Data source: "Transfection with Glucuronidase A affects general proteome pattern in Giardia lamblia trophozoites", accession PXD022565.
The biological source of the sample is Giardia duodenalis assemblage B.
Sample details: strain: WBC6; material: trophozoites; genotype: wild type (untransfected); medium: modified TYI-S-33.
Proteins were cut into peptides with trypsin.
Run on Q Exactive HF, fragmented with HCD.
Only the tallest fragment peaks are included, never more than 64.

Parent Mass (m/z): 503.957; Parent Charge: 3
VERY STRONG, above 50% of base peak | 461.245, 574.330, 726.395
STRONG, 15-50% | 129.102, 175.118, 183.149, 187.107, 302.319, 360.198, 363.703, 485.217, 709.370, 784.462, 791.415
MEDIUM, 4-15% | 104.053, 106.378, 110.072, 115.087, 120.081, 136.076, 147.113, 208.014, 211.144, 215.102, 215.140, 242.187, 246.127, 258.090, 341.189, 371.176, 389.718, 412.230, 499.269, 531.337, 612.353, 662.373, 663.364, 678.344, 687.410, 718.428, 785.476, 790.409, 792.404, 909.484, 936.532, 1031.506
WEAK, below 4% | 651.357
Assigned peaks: 175.118: y1, 183.149: internal LP-CO, 211.144: internal LP, 215.140: internal IT, 242.187: b2, 258.090: internal PC[+57.0215], 360.198: y3, 363.703: b6 2+, 371.176: internal LPC[+57.0215], 412.230: b7 2+, 461.245: y4, 485.217: internal PC[+57.0215]IN, 499.269: b4, 574.330: y5, 612.353: b5, 687.410: y6, 709.370: b6-NH3, 726.395: b6, 784.462: y7, 936.532: b8
Candidate sequences:
1. KLPC[+57.0215]INPLITGQR (99%)
Mods: carbamidomethylation on C4 | Chemical formula: C66H116N20O18S | Calculated mass: 1508.8497 Da | Share of listed intensity explained: 68% | Precursor neutral mass: 1508.849 Da